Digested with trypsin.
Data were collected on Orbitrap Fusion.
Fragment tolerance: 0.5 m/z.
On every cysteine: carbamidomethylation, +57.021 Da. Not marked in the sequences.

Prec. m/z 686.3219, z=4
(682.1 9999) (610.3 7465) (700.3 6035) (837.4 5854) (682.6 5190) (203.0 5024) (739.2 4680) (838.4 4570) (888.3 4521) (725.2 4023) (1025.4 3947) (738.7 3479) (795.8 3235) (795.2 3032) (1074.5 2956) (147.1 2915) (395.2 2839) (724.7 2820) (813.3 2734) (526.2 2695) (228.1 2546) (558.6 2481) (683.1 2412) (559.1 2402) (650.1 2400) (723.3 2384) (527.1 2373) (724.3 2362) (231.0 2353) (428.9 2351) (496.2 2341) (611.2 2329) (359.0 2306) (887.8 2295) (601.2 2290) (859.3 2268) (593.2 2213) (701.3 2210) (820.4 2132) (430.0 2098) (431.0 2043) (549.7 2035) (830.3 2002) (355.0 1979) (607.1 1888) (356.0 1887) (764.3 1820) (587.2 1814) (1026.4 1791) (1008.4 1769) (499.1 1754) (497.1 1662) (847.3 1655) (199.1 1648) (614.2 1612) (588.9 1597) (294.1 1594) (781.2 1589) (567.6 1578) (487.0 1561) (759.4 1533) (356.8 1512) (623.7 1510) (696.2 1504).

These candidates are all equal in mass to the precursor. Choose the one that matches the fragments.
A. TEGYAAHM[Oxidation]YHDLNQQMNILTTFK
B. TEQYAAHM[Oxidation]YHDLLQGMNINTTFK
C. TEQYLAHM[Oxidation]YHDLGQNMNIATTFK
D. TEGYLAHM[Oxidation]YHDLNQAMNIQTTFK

Answer B: TEQYAAHM[Oxidation]YHDLLQGMNINTTFK.

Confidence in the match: almost certain
Identified fragments:
y1: 147.1
y2: 294.1
y3: 395.2
y4: 496.2
y5: 610.3
y6: 723.3
y7: 837.4
y9: 1025.4
b2: 231.0
b5: 593.2
b11++: 682.6
b12++: 739.2
b13++: 795.2
b14++: 859.3
b15++: 888.3
y7-NH3: 820.4
a2: 203.0
y5 13C: 611.2
y9 13C: 1026.4